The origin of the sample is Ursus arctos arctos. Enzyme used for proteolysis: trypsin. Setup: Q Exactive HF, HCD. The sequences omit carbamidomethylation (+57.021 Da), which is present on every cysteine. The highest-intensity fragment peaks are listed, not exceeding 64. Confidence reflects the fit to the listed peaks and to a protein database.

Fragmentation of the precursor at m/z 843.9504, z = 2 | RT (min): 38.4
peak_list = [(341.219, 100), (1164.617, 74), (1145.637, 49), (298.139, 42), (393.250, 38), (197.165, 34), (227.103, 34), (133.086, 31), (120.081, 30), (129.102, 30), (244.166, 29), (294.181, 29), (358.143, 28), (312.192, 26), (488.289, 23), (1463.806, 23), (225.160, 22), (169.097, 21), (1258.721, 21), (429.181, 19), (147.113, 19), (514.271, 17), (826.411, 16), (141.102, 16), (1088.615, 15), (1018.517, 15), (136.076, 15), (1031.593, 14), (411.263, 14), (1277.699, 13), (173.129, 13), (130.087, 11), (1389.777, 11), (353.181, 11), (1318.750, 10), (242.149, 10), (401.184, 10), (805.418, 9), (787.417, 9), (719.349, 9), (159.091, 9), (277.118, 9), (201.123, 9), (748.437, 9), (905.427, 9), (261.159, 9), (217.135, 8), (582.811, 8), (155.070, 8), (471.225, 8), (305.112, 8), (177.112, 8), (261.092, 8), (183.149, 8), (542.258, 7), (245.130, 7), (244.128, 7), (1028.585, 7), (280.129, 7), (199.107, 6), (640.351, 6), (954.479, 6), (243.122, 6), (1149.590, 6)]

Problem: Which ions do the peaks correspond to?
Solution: y1 +K (147.113), y2 +P (244.166), y3 +P (341.219), y4 +F (488.289), y6 +FI (748.437), y9 +PSV (1031.593), y10 +G (1088.615), y11 +G (1145.637), y12 +L (1258.721), b2 +AP (169.097), b3 +E (298.139), b4 +M (429.181), y1-18 (129.102), y1-17 (130.087), b3-18 (280.129), a2 (141.102), a4 (401.184), internal PEM (358.143), internal PEML (471.225), F immonium (120.081)

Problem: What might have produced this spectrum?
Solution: APEMLGGPSVFIFPPK
Conf.: 99%
Lower-ranked matches: n/a